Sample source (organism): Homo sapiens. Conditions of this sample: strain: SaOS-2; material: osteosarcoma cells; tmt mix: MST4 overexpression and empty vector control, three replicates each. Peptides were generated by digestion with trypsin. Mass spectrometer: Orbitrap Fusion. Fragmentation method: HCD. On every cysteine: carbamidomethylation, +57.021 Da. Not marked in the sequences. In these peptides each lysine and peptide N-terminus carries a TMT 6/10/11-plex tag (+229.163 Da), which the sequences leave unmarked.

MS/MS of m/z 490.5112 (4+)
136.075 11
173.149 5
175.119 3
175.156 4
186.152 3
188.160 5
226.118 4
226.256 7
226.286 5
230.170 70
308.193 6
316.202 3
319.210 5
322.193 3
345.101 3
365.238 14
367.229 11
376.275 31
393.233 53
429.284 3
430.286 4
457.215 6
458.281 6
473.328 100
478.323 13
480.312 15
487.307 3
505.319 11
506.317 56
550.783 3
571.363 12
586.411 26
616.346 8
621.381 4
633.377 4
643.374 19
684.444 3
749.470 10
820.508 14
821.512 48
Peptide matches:
1. HLYIGGDDEPQEK - 99%
PTMs: only the fixed ones | Calculated monoisotopic mass: 1958.0151 Da | Bond coverage: 7 of 12 | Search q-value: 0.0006 | From protein: DNA ligase 4 (LIG4, P49917) | Stretches of unproven order: I4-D8, E9-P10
What each peak is: y1 = 376.275, y2 = 505.319, y3 = 633.377, b1 = 367.229, b2 = 480.312, b3 = 643.374, b3(2+) = 322.193, b8(2+) = 550.783, y2-H2O = 487.307, y3-NH3 = 616.346, immonium Y = 136.075, cleaved tag = 230.170